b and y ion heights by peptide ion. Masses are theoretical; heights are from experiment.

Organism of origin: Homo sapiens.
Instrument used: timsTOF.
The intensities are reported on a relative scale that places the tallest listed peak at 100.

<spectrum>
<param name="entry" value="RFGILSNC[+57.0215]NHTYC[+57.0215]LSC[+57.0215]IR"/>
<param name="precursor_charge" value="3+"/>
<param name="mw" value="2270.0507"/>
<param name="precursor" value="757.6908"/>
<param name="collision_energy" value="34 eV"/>
<mzs>600.291 605.279 650.814 732.346 742.316 808.380 812.361 842.853 948.472 971.444 1057.982 1072.491</mzs>
<intensities>8 92 47 100 58 57 68 63 48 23 42 49</intensities>
<ion>"b10++" "y9++" "b11++" "b12++" "y11++" "y6" "b13++" "y13++" "b8" "y7" "y17++" "y8"</ion>
</spectrum>

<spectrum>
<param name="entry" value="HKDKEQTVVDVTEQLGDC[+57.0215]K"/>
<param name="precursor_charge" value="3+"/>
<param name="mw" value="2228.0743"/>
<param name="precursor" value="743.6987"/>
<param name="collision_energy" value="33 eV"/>
<mzs>307.143 434.220 475.716 479.192 483.754 533.288 590.801 592.276 640.336 690.859 720.334 867.432 875.952 950.425 966.500 982.467 1049.493 1164.520</mzs>
<intensities>39 95 61 86 90 61 39 58 75 55 32 46 52 72 100 46 49 39</intensities>
<ion>"y2" "b7++" "y8++" "y4" "b8++" "b9++" "b10++" "y5" "b11++" "b12++" "y6" "b7" "b15++" "y8" "b8" "y17++" "y9" "y10"</ion>
</spectrum>

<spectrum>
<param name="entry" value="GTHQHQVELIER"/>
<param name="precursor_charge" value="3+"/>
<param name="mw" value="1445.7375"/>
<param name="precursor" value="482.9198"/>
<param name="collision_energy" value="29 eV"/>
<mzs>281.130 296.135 304.162 345.159 394.694 417.246 424.194 459.215 512.283 515.757 530.330 561.253 659.372 689.311 758.441 788.380 886.499 917.422 1023.558</mzs>
<intensities>56 22 36 44 56 56 31 57 50 39 69 80 100 24 94 18 27 29 20</intensities>
<ion>"b5++" "b3" "y2" "b6++" "b7++" "y3" "b4" "b8++" "y8++" "b9++" "y4" "b5" "y5" "b6" "y6" "b7" "y7" "b8" "y8"</ion>
</spectrum>